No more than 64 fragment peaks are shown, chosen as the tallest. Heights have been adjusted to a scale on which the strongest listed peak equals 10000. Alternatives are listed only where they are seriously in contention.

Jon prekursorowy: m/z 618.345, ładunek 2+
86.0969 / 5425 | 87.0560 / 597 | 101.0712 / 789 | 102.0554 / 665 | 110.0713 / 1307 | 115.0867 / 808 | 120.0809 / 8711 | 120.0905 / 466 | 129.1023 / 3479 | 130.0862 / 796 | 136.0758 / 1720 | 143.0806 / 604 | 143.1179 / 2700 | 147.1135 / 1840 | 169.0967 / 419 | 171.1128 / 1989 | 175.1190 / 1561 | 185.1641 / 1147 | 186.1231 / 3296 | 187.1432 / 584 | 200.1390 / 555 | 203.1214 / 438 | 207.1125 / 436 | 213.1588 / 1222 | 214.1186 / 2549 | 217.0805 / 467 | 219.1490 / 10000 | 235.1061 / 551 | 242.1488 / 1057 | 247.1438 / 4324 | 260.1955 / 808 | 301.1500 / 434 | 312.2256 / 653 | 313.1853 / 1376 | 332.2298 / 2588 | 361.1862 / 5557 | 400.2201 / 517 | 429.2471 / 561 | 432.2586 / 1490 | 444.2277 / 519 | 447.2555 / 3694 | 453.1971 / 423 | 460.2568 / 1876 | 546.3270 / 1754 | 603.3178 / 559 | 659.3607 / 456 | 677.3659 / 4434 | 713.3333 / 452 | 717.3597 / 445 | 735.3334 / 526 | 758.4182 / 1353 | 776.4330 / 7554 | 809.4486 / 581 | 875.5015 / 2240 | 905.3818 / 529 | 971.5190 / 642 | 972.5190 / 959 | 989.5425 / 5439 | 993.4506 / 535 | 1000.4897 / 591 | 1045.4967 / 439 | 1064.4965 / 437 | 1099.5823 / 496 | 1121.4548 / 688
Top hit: FVNVVMVDGKK (99%)
Mods: none | Chemical formula: C56H94N14O15S | Explained intensity: 70% | Bond coverage: 8 of 10 | Measured neutral mass: 1234.675 Da | Residues whose order the peaks leave open: F1-V2, G9-K10
Peak identities: {"a2": 219.1490, "immonium F": 120.0809, "y7": 776.4330, "b3": 361.1862, "y9": 989.5425, "y6": 677.3659, "b2": 247.1438, "y4": 447.2555, "y1-H2O": 129.1023, "int(GK)": 186.1231, "y3": 332.2298, "int(VN)": 214.1186, "y8": 875.5015, "b4": 460.2568, "y1": 147.1135, "y5": 546.3270, "a4": 432.2586, "int(VNV)": 313.1853, "y7-H2O": 758.4182, "y9-NH3": 972.5190, "y1-NH3": 130.0862, "immonium N": 87.0560, "y4-H2O": 429.2471, "int(NVVM)": 444.2277, "int(VDGK)": 400.2201, "y6-H2O": 659.3607, "int(DGK)": 301.1500}

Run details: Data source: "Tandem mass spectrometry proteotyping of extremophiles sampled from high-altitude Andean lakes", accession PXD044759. Environmental isolates cultivated from high-altitude Andean lakes were identified by tandem mass spectrometry proteotyping and compared with 16S rRNA gene sequencing. This dataset holds the shotgun proteome of isolate SS13, a potential new genus related to Chromatiaceae/Alteromonadaceae, searched against a Rheinheimera pan-proteome and its own genome-derived database. Cells grown in liquid culture; proteins loaded on SP3 beads, reduced, alkylated and trypsin-digested; peptides analysed by shotgun LC-MS/MS on a Q Exactive HF. Experimental condition: organism: unclassified Chromatiaceae bacterium; strain: isolate SS13; material: cells. Protein cleavage by trypsin. Instrument used: Q Exactive HF.